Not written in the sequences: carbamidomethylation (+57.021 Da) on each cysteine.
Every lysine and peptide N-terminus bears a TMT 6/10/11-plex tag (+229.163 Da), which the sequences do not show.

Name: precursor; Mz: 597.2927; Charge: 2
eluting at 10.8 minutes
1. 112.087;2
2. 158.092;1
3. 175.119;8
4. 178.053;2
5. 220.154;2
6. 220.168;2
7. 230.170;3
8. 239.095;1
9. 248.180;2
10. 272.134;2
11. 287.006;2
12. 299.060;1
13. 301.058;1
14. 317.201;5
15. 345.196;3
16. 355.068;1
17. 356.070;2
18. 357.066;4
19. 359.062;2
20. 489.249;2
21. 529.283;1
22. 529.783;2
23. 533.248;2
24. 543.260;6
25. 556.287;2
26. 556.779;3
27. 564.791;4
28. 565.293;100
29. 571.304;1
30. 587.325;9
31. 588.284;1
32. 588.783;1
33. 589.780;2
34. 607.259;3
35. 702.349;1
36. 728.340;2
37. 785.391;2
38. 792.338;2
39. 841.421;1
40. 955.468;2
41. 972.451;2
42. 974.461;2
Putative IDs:
1. DM[Oxidation]DANLNR, 99%
Mods: oxidation on M2 | Elemental formula: C44[13C]4H81N14[15N]O18S | Calculated mass: 1192.5709 Da | Precursor error: -0.1 ppm | Explained intensity: 77% | Precursor neutral mass: 1192.571 Da | Stretches of unproven order: A4-N5, L6-N7
Explained peaks:
112.087  Imm-R-NH3
158.092  y1-NH3+
175.119  y1+
230.170  whole tag
272.134  y2-NH3+
317.201  a1+
345.196  b1+
543.260  b3-CH4SO+
565.293  precursor-CH4SO++
587.325  y5+
588.284  precursor-H2O++
588.783  precursor-NH3++
607.259  b3+
702.349  y6+
728.340  b5-CH4SO+
785.391  y7-CH4SO+
792.338  b5+
841.421  b6-CH4SO+
955.468  b7-CH4SO+

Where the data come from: Sample organism: Oceanidesulfovibrio marinus. Sample details: run type: fraction series; strain: CS1; material: cells. The protease here was trypsin. Instrument = Q Exactive Plus; fragmentation = HCD.